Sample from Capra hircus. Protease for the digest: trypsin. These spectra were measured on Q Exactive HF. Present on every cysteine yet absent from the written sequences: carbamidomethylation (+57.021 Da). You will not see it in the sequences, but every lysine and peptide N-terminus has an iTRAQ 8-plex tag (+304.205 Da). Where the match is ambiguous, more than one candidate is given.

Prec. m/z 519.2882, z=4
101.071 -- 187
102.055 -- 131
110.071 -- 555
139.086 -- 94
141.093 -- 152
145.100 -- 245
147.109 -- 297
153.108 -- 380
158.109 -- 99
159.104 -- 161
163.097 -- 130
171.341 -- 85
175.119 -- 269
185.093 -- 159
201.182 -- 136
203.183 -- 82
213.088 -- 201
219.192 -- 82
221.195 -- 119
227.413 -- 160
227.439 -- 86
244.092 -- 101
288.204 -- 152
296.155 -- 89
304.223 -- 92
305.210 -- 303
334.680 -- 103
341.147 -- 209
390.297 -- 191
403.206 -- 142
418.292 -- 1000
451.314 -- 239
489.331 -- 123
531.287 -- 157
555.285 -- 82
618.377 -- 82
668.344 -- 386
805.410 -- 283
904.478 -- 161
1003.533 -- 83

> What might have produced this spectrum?
IPDQEALVVHHENIR, probability 99%

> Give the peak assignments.
175.119 = y1, 288.204 = y2, 531.287 = y4, 668.344 = y5, 334.680 = y5^2+, 805.410 = y6, 403.206 = y6^2+, 904.478 = y7, 1003.533 = y8, 418.292 = b1, 390.297 = a1, 185.093 = int(PD-CO), 213.088 = int(PD), 244.092 = int(DQ), 341.147 = int(PDQ), 101.071 = Imm-Q, 102.055 = Imm-E, 110.071 = Imm-H, 305.210 = cleaved tag

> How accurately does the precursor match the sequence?
Theoretical m/z = 519.2891, thus error = -1.8 ppm.